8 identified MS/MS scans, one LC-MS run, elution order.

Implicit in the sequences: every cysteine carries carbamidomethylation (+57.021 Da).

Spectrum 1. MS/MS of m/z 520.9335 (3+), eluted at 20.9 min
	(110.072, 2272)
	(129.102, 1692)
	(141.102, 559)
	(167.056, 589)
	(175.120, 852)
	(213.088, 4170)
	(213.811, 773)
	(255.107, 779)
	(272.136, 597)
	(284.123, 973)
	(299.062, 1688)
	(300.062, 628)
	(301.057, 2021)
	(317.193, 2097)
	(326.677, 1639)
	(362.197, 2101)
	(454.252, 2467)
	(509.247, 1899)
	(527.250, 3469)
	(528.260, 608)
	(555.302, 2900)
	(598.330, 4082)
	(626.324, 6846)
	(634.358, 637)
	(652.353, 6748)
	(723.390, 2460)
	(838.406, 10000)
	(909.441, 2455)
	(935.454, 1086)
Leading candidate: DRPASVPDAPTHAAR [near certain]
Modifications: none; Share of listed intensity explained: 87%
Assigned peaks:
y1 +R 175.120
y3 +AA 317.193
y4 +H 454.252
y5 +T 555.302
y6 +P 652.353
y6^2+ 326.677
y9 +PDA 935.454
b2 +DR 272.136
b5 +PAS 527.250
b6 +V 626.324
b7 +P 723.390
b7^2+ 362.197
b8 +D 838.406
b9 +A 909.441
b2-17 255.107
b5-18 509.247
a6 598.330
internal PD 213.088
internal PDA 284.123
H immonium 110.072

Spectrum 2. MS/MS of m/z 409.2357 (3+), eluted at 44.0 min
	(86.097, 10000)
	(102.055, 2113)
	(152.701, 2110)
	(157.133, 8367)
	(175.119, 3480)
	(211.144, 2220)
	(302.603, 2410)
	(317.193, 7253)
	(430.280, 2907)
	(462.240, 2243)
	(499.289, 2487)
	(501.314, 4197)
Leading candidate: AKALDPEALAAR [very likely]
Modifications: none; Share of listed intensity explained: 65%
Assigned peaks:
y1 +R 175.119
y3 +AA 317.193
y4 +L 430.280
y5 +A 501.314
b5 499.289
L/I immonium 86.097
E immonium 102.055

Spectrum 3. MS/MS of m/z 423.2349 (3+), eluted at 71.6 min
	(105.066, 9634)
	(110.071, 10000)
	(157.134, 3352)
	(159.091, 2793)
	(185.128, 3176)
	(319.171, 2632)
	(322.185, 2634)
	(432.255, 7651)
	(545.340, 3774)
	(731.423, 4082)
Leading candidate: SQALHWLIGSR [very likely]
Modifications: none; Share of listed intensity explained: 81%
Assigned peaks:
y3 +GSR 319.171
y4 +I 432.255
y5 +L 545.340
y6 +W 731.423
internal AL-28 157.134
internal AL 185.128
internal ALH 322.185
H immonium 110.071
W immonium 159.091

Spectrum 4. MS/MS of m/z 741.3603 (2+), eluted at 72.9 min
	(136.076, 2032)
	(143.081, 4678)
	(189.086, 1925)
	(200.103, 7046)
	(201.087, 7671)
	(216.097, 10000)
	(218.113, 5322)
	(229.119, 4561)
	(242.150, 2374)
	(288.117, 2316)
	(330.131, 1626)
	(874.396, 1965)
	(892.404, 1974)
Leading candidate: AAVEEAGYTLATSQA [very likely]
Modifications: none; Share of listed intensity explained: 100%
Assigned peaks:
y2 +QA 218.113
b2 +AA 143.081
b3 +V 242.150
b9 892.404
y2-18 200.103
y2-17 201.087
y3-17 288.117
b9-18 874.396
internal TS 189.086
internal SQ 216.097
internal VE 229.119
internal EEA 330.131
Y immonium 136.076

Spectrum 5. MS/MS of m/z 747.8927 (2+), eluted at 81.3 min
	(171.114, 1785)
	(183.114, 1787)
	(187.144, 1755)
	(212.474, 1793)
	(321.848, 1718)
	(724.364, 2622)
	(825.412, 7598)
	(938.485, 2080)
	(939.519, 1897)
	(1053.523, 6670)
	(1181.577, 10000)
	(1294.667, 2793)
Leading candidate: VTLGADLTEGSLYR [very likely]
Modifications: none; Share of listed intensity explained: 78%
Assigned peaks:
y6 724.364
y7 +T 825.412
y9 +DL 1053.523
y11 +GA 1181.577
y12 +L 1294.667
b2-18 183.114
internal LG 171.114

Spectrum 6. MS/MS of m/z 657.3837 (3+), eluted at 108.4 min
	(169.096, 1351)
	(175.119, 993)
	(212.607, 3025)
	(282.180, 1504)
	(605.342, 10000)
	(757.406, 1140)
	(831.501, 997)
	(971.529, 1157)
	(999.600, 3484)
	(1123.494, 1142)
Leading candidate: KLAELSDITPALLPGYLR [very likely]
Modifications: none; Share of listed intensity explained: 83%
Assigned peaks:
y1 +R 175.119
y5 605.342
y7 +LL 831.501
y9 +PA 999.600
b7 757.406
b9 +IT 971.529
internal PA 169.096
internal PAL 282.180

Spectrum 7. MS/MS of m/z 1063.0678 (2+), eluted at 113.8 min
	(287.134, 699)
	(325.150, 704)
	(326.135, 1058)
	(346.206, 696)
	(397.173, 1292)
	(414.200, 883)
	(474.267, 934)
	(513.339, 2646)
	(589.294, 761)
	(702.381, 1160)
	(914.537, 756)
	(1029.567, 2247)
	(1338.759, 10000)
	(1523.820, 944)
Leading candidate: QVDASTGQPLVDVILDQAGAK [very likely]
Modifications: none; Share of listed intensity explained: 89%
Assigned peaks:
y4 346.206
y5 +Q 474.267
y6 +D 589.294
y7 +L 702.381
y9 +VI 914.537
y10 +D 1029.567
y13 +PLV 1338.759
y15 +GQ 1523.820
b4 414.200
b3-18 325.150
b3-17 326.135
b4-17 397.173
internal TGQ 287.134

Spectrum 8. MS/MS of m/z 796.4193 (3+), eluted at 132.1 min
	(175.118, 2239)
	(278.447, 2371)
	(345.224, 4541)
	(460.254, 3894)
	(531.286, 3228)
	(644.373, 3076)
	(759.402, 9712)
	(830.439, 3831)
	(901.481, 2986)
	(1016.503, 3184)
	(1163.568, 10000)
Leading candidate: VTDGTLTLPVAGVFDAADIADAVR [very likely]
Modifications: none; Share of listed intensity explained: 95%
Assigned peaks:
y1 +R 175.118
y3 +AV 345.224
y4 +D 460.254
y5 +A 531.286
y6 +I 644.373
y7 +D 759.402
y8 +A 830.439
y9 +A 901.481
y10 +D 1016.503
y11 +F 1163.568

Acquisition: The origin of the sample is Microbacterium sp. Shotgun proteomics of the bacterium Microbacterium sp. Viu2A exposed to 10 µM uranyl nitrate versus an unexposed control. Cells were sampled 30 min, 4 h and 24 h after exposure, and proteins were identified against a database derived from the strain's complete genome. Experimental condition: strain: Viu2A. The proteins had been digested by trypsin. Spectrometer: Q Exactive HF.